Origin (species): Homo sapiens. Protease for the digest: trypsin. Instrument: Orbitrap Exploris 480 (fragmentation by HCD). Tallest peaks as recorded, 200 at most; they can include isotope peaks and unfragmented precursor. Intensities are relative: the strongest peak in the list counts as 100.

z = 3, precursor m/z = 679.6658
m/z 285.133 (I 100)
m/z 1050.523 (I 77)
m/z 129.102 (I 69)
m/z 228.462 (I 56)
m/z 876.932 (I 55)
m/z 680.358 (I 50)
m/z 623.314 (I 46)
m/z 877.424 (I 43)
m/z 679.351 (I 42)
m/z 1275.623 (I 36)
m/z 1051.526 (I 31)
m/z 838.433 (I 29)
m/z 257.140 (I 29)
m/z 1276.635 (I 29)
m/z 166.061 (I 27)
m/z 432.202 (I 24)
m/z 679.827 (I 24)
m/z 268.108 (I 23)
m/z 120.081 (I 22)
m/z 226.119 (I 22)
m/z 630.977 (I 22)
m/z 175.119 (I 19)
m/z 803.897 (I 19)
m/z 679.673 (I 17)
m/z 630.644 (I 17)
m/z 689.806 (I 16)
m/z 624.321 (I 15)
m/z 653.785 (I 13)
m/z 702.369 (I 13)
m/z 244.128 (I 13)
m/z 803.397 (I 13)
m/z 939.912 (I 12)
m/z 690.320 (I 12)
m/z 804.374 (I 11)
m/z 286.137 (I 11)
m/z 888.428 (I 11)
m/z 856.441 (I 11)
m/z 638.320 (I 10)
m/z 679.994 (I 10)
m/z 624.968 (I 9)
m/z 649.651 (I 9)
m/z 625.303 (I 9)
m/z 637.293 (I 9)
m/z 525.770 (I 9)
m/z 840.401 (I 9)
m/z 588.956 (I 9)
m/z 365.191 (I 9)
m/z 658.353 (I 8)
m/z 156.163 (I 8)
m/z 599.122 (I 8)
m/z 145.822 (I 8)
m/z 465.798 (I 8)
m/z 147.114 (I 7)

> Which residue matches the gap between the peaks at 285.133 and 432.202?
The observed gap, 147.069, agrees with the residue mass of phenylalanine (F), 147.068.

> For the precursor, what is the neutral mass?
2035.976 Da. Working: subtract the proton mass 1.00728 from the m/z, then multiply by 3.

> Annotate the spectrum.
immonium F 120.081; y1 175.119; int(PQ) 226.119; int(DK) 244.128; a2 257.140; b2 285.133; b2 13C 286.137; b3 432.202; y9++ 525.770; y5 623.314; y5 13C 624.321; y16+++ 630.644; y16+++ 13C 630.977; y11++ 638.320; y12++ 702.369; y14++ 803.397; y14++ 13C 803.897; y7 838.433; y15++ 876.932; b15++ 888.428; y9 1050.523; y9 13C 1051.526; y11 1275.623; y11 13C 1276.635

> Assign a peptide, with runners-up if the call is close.
FHFSDKPQPDSKPTYSR
Estimated probability: 99%
Next best: -